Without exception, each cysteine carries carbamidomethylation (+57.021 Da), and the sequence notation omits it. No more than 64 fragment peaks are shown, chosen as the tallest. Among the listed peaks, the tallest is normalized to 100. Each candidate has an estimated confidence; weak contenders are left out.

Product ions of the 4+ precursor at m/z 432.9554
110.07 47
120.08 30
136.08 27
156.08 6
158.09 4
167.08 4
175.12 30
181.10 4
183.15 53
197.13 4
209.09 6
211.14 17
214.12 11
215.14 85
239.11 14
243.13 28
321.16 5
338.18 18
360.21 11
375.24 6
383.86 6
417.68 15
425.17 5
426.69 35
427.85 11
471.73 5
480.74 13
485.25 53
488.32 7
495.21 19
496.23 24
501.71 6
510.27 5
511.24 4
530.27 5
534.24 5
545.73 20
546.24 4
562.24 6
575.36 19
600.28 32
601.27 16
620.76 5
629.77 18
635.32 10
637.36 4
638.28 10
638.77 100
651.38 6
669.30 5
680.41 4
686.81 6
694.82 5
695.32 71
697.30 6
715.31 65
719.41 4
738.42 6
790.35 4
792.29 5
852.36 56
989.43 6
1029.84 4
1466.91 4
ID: LEPLGETHHN[Deamidated]DFYR
Confidence in the match: high, 99%
Chemical formula: C77H109N21O25; Calculated mass: 1727.7903 Da; Precursor mass error: +1.2 ppm; Share of listed intensity explained: 80%; Bond coverage: 11 of 13; From protein: ADP-ribosylation factor-like protein 13B (ARL13B, Q3SXY8); Residues: 394-407; Protein's organism: Homo sapiens; Neutral mass: 1727.792 Da; Order not shown by the fragments: L1-E2, G5-E6
Peak assignments:
110.07 47 imm(H)
120.08 30 imm(F)
136.08 27 imm(Y)
156.08 6 none
158.09 4 y(1)-NH3
167.08 4 none
175.12 30 y(1)
181.10 4 none
183.15 53 PL-CO internal
197.13 4 none
209.09 6 none
211.14 17 PL internal
214.12 11 none
215.14 85 a(2)
239.11 14 TH internal
243.13 28 b(2)
321.16 5 y(2)-NH3
338.18 18 y(2)
360.21 11 none
375.24 6 none
383.86 6 none
417.68 15 y(6)-H2O++
425.17 5 GETH internal
426.69 35 y(6)++
427.85 11 none
471.73 5 none
480.74 13 none
485.25 53 y(3)
488.32 7 none
495.21 19 y(7)++
496.23 24 y(12)+++
501.71 6 none
510.27 5 none
511.24 4 none
530.27 5 none
534.24 5 none
545.73 20 y(8)++
546.24 4 none
562.24 6 none
575.36 19 none
600.28 32 y(4)
601.27 16 none
620.76 5 none
629.77 18 y(10)-H2O++
635.32 10 PLGETH internal
637.36 4 none
638.28 10 none
638.77 100 y(10)++
651.38 6 none
669.30 5 none
680.41 4 none
686.81 6 y(11)-NH3++
694.82 5 none
695.32 71 y(11)++
697.30 6 y(5)-H2O
715.31 65 y(5)
719.41 4 none
738.42 6 none
790.35 4 none
792.29 5 none
852.36 56 y(6)
989.43 6 y(7)
1029.84 4 none
1466.91 4 none

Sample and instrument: This one is from Homo sapiens. Protease: trypsin. Fragmented by HCD.